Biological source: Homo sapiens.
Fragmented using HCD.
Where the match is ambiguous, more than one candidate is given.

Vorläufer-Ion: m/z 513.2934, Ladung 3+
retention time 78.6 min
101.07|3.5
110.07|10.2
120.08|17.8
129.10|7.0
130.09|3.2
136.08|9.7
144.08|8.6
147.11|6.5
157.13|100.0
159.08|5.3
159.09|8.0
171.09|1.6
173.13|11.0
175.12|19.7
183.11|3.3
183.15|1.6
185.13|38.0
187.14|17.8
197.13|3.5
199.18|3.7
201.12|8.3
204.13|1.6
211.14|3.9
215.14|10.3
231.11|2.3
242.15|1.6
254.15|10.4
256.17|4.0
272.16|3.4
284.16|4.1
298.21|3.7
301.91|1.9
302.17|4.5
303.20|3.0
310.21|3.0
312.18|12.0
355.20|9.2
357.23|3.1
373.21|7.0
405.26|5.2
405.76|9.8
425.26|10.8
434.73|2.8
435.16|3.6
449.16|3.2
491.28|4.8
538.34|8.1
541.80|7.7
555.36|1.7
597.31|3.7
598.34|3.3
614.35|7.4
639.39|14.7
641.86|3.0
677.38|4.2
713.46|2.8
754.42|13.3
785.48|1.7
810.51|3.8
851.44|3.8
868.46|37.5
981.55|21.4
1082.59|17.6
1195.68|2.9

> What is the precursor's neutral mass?
The neutral mass is 1536.858 Da, from (m/z − 1.00728) × 3.

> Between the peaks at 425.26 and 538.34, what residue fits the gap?
A difference of 113.08 is observed; it matches leucine or isoleucine (L/I), residue mass 113.08.

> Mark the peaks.
- y1, 175.12
- y2, 312.18
- y3, 425.26
- y4, 538.34
- y5, 639.39
- y6, 754.42
- y7, 868.46
- y7++, 434.73
- y8, 981.55
- y8++, 491.28
- y9, 1082.59
- y9++, 541.80
- y10, 1195.68
- y10++, 598.34
- y11++, 641.86
- y12++, 677.38
- b2, 185.13
- b3, 256.17
- y7-NH3, 851.44
- a2, 157.13
- internal AS, 159.08
- internal SL-CO, 173.13
- internal SL-H2O, 183.11
- internal LT-CO, 187.14
- internal LT-H2O, 197.13
- internal SL, 201.12
- internal LT, 215.14
- internal IAS-H2O, 254.15
- internal IAS, 272.16
- internal SLT-H2O, 284.16
- internal SLT, 302.17
- internal ASLT, 373.21
- immonium H, 110.07

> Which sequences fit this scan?
  AIASLTLNDTLLHR (confidence 0.99)